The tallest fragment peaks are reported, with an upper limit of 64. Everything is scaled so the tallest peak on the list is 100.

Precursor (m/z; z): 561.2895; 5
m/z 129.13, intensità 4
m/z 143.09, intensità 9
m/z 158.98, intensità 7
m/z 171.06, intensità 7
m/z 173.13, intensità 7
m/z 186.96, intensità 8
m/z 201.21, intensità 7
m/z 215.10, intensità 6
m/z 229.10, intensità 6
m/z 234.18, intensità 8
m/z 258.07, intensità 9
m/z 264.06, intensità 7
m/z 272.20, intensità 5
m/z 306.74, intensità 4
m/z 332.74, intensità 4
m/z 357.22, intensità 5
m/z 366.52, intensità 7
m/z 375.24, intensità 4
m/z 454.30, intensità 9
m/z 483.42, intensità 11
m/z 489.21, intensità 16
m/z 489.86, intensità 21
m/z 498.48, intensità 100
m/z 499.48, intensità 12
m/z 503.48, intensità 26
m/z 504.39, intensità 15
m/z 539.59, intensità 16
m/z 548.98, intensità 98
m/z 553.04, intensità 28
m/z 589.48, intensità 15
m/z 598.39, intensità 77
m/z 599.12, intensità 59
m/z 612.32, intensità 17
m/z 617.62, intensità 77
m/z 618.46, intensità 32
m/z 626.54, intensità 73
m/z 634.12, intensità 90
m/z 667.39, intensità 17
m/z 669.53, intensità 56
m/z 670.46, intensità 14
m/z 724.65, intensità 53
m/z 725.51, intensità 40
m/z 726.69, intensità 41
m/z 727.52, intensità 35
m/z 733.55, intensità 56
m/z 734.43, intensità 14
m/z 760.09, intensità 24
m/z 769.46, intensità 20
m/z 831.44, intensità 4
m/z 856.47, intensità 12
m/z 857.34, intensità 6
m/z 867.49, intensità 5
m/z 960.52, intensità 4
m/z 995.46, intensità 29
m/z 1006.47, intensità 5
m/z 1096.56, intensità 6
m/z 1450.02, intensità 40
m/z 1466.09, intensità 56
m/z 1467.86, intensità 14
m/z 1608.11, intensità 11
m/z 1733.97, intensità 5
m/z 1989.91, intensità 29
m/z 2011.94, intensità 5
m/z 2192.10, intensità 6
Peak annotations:
y(2)+	234.18
y(6)+	769.46
y(8)+	995.46
y(8)++	498.48
y(9)+	1096.56
y(9)++	548.98
y(10)++	598.39
y(11)++	634.12
y(12)++	669.53
y(13)++	726.69
b(7)+	867.49
b(11)++	626.54
b(13)++	733.55
y(1)-H2O+	129.13
y(20)-H2O+	2192.10
b(3)-H2O+	375.24
b(9)-NH3+	1006.47
b(9)-H2O++	503.48
b(10)-H2O++	553.04
b(13)-H2O++	724.65
b(13)-H2O+++	483.42
b(14)-H2O++	760.09
a(2)+	264.06
Proposed peptide: QYTSIHHGVVEVDAAVTPEERHLSK
Probability correct: 0.90
Precursor error: +0.5 ppm
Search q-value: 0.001
Organism: Homo sapiens
Order not fixed by the main ion series: Q1-H7, G8-E11, P18-E19, E20-L23, S24-K25

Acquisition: Sample organism: Homo sapiens. The sample: material: recombinant APP751 protein, in vitro kinase reaction; treatment: LRRK2 wild-type full-length kinase assay; extract: in-gel digest (SDS-PAGE). Proteins were proteolysed with trypsin. Data were collected on Orbitrap Fusion. Expect fragment mass errors of up to 0.5 m/z.